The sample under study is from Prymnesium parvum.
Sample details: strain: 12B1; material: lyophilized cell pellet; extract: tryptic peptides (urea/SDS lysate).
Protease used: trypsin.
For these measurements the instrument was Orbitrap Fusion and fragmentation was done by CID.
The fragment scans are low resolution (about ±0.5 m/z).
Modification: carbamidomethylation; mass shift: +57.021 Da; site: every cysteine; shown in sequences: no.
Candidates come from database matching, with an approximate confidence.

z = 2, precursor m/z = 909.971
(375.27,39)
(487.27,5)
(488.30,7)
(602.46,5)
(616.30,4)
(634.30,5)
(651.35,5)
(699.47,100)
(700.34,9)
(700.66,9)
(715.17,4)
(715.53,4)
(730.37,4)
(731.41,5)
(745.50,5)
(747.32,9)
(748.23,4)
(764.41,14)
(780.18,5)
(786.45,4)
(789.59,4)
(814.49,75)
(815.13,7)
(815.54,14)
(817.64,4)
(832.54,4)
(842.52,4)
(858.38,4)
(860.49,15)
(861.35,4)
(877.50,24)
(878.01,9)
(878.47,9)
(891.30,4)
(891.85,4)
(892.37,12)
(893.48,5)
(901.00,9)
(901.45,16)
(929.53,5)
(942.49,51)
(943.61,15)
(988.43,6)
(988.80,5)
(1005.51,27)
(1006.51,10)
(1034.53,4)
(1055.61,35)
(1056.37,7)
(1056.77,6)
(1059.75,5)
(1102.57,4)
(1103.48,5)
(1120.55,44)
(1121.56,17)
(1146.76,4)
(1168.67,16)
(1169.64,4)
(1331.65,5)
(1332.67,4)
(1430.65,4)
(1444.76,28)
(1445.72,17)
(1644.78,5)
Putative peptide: IFENM[Oxidation]LLQDPNISIR [99%]
Modified residues: oxidation on M5 | Elemental formula: C80H131N21O25S | Explained intensity: 78% | Cleavages seen: 10 of 14 | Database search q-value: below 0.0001 | Source protein: UDP-galactopyranose mutase C-terminal domain-containing protein (AB1Y20_004408, A0AB34IYR0) | Position in protein: 267-281 | Precursor neutral mass: 1817.927 Da
Assignments: 375.27 y3+, 487.27 b4-NH3+, 488.30 y4+, 602.46 y5+, 634.30 b5-NH3+, 651.35 b5+, 699.47 y6+, 700.34 y6+ isotope, 715.53 y12++, 747.32 b6-NH3+, 748.23 b6-NH3+ isotope, 764.41 b6+, 814.49 y7+, 860.49 b7-NH3+, 861.35 b7-NH3+ isotope, 877.50 b7+, 901.00 p-H2O++, 942.49 y8+, 943.61 y8+ isotope, 988.43 b8-NH3+, 1005.51 b8+, 1006.51 b8+ isotope, 1055.61 y9+, 1102.57 b9-H2O+, 1103.48 b9-NH3+, 1120.55 b9+, 1121.56 b9+ isotope, 1168.67 y10+, 1169.64 y10+ isotope, 1331.65 b11+, 1332.67 b11+ isotope, 1444.76 b12+, 1445.72 b12+ isotope, 1644.78 b14+